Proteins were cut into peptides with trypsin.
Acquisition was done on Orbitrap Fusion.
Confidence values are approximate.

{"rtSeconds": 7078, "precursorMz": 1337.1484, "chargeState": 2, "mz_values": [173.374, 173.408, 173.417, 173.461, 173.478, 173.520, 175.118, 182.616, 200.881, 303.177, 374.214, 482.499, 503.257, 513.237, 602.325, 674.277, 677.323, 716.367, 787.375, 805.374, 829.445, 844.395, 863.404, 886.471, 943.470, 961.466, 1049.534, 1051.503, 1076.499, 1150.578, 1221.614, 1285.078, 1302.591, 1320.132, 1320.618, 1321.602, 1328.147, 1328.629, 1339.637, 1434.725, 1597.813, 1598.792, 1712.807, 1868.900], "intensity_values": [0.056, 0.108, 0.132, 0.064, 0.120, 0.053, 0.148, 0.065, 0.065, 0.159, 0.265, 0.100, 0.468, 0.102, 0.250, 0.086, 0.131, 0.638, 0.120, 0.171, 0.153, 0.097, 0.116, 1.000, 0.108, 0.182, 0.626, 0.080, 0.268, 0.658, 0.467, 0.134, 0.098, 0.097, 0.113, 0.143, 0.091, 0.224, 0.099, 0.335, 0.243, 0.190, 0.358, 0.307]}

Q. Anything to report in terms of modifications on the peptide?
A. No, there is none to report.

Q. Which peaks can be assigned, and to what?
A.
y1+: 175.12
y2+: 303.18
y3+: 374.21
y4+: 503.26
y5+: 602.33
y6+: 716.37
y7+: 829.45
y8+: 886.47
y9+: 1049.53
y10+: 1150.58
y11+: 1221.61
y13+: 1434.73
y14+: 1597.81
y15+: 1712.81
y17+: 1868.90
b7+: 677.32
b8+: 805.37
b10+: 961.47
b11+: 1076.50
b8-H2O+: 787.38
b9-H2O+: 844.40
b10-H2O+: 943.47
b13-H2O+: 1320.62
b13-NH3+: 1321.60
precursor-H2O++: 1328.15
precursor-NH3++: 1328.63

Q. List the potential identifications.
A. LGSSGFQQGVDYVNATYGLNVEAQR
Match confidence: very strong, 99%
Alternative assignments: none

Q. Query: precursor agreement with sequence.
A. The deviation from the calculated m/z of 1337.1488 is -0.3 ppm.